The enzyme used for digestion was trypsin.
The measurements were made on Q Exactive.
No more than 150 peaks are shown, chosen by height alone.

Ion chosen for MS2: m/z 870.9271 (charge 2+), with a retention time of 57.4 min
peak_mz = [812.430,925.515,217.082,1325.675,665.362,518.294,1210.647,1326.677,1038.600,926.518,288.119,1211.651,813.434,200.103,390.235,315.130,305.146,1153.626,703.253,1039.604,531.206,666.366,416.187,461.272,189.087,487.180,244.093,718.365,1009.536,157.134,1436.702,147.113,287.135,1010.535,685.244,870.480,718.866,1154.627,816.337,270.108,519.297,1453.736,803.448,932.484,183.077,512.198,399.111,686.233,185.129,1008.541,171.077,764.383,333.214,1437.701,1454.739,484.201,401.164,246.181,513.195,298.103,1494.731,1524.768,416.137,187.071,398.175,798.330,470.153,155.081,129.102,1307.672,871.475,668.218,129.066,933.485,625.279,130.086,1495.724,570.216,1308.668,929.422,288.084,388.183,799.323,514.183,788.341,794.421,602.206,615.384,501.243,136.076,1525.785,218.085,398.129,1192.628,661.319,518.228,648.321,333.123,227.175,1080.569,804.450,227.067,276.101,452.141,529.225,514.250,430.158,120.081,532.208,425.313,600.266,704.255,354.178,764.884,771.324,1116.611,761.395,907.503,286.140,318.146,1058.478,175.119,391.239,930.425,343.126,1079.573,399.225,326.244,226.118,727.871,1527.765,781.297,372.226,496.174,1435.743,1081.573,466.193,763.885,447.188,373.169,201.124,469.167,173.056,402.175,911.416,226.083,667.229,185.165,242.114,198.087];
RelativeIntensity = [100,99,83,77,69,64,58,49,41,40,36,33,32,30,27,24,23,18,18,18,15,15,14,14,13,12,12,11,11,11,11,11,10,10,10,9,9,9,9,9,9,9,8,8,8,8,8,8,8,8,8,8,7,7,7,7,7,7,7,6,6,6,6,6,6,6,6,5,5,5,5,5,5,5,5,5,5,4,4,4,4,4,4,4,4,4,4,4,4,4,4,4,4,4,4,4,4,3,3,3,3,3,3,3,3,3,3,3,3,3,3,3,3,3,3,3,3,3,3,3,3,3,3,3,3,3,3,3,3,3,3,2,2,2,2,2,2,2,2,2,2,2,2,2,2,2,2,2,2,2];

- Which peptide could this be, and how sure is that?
  TDAQDGDILFFGAGSVK (high)

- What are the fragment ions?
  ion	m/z
y1	147.113
y2	246.181
y3	333.214
y4	390.235
y5	461.272
y6	518.294
y7	665.362
y8	812.430
y9	925.515
y10	1038.600
y11	1153.626
y12	1210.647
y13	1325.675
y14	1453.736
y15	1524.768
b2	217.082
b3	288.119
b5	531.206
b7	703.253
b8	816.337
b9	929.422
y1-H2O	129.102
y1-NH3	130.086
y4-H2O	372.226
y8-H2O	794.421
y9-H2O	907.503
y12-H2O	1192.628
y13-H2O	1307.672
y14-NH3	1436.702
y14-H2O++	718.365
b3-H2O	270.108
b5-H2O	513.195
b5-NH3	514.183
b6-H2O	570.216
b7-H2O	685.244
b7-NH3	686.233
b8-H2O	798.330
b9-H2O	911.416
b10-H2O	1058.478
a2	189.087
a8	788.341
GA internal	129.066
DG internal	173.056
DA internal	187.071
AQ internal	200.103
IL internal	227.175
QD internal	244.093
GDI internal	286.140
DGD internal	288.084
DAQ internal	315.130
GDIL internal	399.225
DGDI internal	401.164
QDGD internal	416.137
DAQD internal	430.158
imm. F	120.081
b2 isotope	218.085
y4 isotope	391.239
y6 isotope	519.297
b5 isotope	532.208
y7 isotope	666.366
b7 isotope	704.255
y14-H2O++ isotope	718.866
b8-H2O isotope	799.323
y8 isotope	813.434
y9 isotope	926.518
b9 isotope	930.425
y10 isotope	1039.604
y11 isotope	1154.627
y12 isotope	1211.651
y13-H2O isotope	1308.668
y13 isotope	1326.677
y14-NH3 isotope	1437.701
y14 isotope	1454.739
y15 isotope	1525.785